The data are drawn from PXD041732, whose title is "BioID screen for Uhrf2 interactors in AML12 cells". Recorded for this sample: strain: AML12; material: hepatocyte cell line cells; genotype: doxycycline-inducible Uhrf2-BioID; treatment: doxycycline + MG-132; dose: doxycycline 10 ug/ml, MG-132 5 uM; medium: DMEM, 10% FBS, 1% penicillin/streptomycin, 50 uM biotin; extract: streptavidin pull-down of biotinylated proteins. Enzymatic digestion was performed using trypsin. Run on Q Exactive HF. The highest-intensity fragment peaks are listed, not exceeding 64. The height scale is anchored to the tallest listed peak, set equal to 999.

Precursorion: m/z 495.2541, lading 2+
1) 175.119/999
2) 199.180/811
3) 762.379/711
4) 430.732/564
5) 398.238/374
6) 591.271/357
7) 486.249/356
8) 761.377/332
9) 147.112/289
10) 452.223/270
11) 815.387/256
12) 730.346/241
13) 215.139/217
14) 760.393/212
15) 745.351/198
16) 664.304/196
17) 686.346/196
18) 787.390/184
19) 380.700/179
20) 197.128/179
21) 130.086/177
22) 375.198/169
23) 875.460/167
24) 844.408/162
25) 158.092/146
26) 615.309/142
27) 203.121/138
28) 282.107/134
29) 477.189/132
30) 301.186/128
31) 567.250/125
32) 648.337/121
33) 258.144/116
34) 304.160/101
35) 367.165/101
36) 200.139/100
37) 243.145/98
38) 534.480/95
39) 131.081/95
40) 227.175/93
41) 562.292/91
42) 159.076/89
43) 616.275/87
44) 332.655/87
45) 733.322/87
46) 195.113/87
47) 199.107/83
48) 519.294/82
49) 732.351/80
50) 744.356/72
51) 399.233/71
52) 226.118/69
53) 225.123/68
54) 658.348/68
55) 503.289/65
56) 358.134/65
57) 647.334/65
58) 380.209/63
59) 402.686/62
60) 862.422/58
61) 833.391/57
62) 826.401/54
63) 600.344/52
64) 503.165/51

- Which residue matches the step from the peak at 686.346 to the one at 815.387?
  Observed difference: 129.041. Matching residue: glutamate (E). Residue mass: 129.043.

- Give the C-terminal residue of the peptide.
  Arginine, symbol R.

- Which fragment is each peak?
  175.119 → y1
430.732 → y7^2
591.271 → y5
486.249 → prec-H2O^2
815.387 → b7
730.346 → y6-NH3
215.139 → a2
686.346 → b6
787.390 → a7
375.198 → y3
158.092 → y1-NH3
615.309 → b5
304.160 → y2
399.233 → b3
225.123 → b2-H2O
658.348 → a6

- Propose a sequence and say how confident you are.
  ELRSEAER - 0.98

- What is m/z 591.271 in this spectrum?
  That peak, m/z 591.271, is y5: the last 5 residues (SEAER), charge 1+.

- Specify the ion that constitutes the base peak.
  The ion y1 accounts for m/z 175.119: the last residue (R), charge 1+.